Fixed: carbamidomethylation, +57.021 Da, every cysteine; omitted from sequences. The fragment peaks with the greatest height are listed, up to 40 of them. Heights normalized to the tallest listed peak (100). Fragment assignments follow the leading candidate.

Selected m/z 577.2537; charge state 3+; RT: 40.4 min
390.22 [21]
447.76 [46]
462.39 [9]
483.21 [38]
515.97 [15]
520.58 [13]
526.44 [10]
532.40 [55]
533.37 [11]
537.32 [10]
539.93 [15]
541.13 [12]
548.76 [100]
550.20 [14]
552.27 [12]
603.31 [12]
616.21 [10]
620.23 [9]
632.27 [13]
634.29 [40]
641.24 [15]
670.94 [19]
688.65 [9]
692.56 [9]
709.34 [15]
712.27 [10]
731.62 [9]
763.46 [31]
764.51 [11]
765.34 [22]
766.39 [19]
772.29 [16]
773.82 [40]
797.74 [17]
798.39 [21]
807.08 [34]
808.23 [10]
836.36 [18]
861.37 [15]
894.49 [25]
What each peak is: 390.22 y4, 603.31 y6 +NV, 894.49 y9 +SGM[+15.9949], 447.76 y9 2+, 483.21 y10 2+ +A, 548.76 y11 2+ +M, 641.24 y13 2+ +GQ, 772.29 y15 2+ +DF, 634.29 b6, 765.34 b7 +M, 836.36 b8 +A, 462.39 b9 2+ +S, 670.94 b13 2+
Call: VSDFGQMASGM[+15.9949]NVDAGK
Conf.: confident, 99%
Close rivals: -
Calculated monoisotopic mass: 1728.7447 Da
Precursor mass error: -3.1 ppm
Cleavages seen: 8 of 16
Protein match: Microtubule-associated protein 2 (Map2, P20357)
Position in protein: 1056-1072
Protein's organism: Mus musculus

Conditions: Species listed for the study: Mus musculus and Rattus norvegicus. Sample details: method: Orbitrap Elite, nanoLC-MS/MS, CID top-10, positive; genotype: Noelin-1/2/3 triple knockout; treatment: affinity purification with anti-GluA1-4 antibody mix. The peptides come from proteins digested with trypsin. The fragments were produced by CID. MS2 resolution: low (0.5 m/z tolerance).